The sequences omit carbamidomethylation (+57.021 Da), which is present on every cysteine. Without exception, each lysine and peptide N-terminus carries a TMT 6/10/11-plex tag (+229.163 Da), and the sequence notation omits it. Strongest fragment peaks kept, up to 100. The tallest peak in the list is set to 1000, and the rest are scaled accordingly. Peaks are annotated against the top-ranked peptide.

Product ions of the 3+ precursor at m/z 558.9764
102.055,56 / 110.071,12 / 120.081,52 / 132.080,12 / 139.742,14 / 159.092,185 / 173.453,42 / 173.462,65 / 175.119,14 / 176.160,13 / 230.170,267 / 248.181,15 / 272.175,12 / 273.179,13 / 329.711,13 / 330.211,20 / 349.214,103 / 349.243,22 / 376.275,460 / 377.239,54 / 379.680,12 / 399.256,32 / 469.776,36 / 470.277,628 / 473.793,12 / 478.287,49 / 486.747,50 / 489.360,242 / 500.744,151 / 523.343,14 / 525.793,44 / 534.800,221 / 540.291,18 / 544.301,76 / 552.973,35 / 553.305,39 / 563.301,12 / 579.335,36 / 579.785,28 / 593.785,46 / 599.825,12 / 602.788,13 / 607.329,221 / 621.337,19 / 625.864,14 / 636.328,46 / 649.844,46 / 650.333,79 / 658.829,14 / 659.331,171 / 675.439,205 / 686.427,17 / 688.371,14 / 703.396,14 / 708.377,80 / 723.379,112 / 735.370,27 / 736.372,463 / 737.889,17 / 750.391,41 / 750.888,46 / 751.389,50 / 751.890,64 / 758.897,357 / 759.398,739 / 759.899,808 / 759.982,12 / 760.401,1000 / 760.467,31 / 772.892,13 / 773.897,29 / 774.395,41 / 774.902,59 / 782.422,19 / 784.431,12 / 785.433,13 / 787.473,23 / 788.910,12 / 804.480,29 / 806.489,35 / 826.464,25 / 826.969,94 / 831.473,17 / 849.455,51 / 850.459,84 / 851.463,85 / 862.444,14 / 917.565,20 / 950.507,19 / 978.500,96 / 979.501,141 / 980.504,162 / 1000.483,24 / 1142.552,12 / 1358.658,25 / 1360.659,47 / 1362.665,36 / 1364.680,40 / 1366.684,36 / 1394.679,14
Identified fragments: y1 +K at 376.275 | y2 +L at 489.360 | y3 +W at 675.439 | y4 +E[Cation:Na] at 826.464 | y5^2+ +I at 470.277 | y6^2+ +E at 534.800 | y8^2+ +TE at 649.844 | b1 +F at 377.239 | b2 +T at 478.287 | b3 +E at 607.329 | b4 +E at 736.372 | b5 +I at 849.455 | b6 +E[Cation:Na] at 1000.483 | y3-17^2+ at 329.711 | y6-18^2+ at 525.793 | a1 at 349.243 | a3 at 579.335 | a4 at 708.377 | prec-18^3+ at 552.973 | prec-17^3+ at 553.305 | E immonium at 102.055 | F immonium at 120.081 | W immonium at 159.092 | tag ion at 230.170
Candidate: FTEEIEWLK, carrying a sodium ion in place of a proton (+21.982 Da) at an undetermined site
Posterior probability: 90%
Lower-ranked matches: none in contention
Observed mass: 1673.907 Da

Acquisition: Sample origin: Homo sapiens. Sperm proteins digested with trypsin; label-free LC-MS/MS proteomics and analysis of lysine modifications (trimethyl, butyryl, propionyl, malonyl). Recorded for this sample: material: sperm from semen; clinical group: normal. Enzymatic digestion was performed using trypsin. Note that the data were acquired on Orbitrap Fusion with HCD fragmentation.